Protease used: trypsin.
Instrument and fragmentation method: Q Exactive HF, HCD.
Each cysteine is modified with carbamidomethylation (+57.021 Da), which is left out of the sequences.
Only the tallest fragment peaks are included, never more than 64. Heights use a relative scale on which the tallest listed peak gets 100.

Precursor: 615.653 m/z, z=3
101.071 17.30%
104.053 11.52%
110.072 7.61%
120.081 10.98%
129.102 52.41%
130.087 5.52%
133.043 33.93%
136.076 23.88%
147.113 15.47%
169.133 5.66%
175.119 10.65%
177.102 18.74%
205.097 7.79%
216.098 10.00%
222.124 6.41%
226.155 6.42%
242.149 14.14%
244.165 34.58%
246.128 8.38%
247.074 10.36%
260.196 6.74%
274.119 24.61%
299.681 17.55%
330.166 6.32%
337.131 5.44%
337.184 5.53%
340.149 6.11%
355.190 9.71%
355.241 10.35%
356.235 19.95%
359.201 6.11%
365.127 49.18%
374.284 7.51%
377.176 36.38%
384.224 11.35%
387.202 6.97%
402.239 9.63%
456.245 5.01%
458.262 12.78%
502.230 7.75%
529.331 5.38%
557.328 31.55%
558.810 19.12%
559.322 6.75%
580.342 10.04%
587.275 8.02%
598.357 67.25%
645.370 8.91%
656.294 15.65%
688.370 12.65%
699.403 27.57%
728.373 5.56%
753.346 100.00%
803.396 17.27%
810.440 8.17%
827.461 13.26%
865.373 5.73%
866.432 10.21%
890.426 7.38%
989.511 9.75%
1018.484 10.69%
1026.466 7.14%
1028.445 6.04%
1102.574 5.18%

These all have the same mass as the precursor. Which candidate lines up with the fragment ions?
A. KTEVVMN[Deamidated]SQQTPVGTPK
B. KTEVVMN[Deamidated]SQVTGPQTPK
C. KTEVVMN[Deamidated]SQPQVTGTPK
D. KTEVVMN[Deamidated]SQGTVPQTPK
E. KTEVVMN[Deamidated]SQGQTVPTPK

A
Matches among the b and y ions: 13 for A, 9 for B, 10 for C, 9 for D and 9 for E.

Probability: 99%
Annotated peaks: {"101.071": "Q immonium", "104.053": "M immonium", "129.102": "y1-H2O", "130.087": "y1-NH3", "147.113": "y1", "226.155": "y2-H2O", "242.149": "y5-H2O(2+)", "244.165": "y2", "299.681": "y6(2+)", "330.166": "TEV internal", "384.224": "y4-H2O", "402.239": "y4", "458.262": "b4", "529.331": "a5", "557.328": "b5", "580.342": "y6-H2O", "598.357": "y6", "688.370": "b6", "699.403": "y7", "803.396": "b7", "810.440": "y8-NH3", "827.461": "y8", "890.426": "b8", "1018.484": "b9"}